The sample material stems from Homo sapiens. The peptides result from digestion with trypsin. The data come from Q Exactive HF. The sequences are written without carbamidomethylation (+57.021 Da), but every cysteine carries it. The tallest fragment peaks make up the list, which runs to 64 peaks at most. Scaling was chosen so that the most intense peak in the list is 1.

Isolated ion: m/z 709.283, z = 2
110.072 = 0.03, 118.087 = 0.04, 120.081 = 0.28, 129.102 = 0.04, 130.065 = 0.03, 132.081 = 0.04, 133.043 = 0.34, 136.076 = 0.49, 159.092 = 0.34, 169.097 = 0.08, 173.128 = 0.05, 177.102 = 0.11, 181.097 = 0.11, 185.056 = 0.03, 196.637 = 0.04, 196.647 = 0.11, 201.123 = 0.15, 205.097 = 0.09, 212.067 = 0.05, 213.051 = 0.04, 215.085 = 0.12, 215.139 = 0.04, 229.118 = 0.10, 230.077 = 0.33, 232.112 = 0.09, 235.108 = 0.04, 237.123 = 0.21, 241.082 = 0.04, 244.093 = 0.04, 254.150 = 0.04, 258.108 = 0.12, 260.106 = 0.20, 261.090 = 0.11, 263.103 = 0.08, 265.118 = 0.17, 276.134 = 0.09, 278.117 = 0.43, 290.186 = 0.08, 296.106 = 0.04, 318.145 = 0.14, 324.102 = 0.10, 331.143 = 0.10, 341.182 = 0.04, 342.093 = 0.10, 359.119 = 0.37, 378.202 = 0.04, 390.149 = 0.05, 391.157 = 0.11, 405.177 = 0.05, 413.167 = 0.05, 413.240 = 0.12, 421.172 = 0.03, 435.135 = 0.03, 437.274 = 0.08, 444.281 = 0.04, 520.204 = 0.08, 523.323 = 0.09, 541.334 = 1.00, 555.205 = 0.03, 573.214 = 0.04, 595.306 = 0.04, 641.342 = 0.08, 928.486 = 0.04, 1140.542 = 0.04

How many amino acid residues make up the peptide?
Its length is 11 residues.

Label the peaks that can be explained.
118.087 -> y1, 278.117 -> y2, 230.077 -> b2, 359.119 -> b3, 573.214 -> b5, 260.106 -> y2-H2O, 212.067 -> b2-H2O, 213.051 -> b2-NH3, 342.093 -> b3-NH3, 555.205 -> b5-H2O, 405.177 -> int(FQE), 421.172 -> int(QEY), 520.204 -> int(DFQE), 120.081 -> imm(F), 133.043 -> imm(C(cam)), 136.076 -> imm(Y)

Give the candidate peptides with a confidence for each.
DNEVDFQEYCV - 0.99

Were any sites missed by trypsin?
Missed sites: 0.

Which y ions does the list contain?
y1 and y2.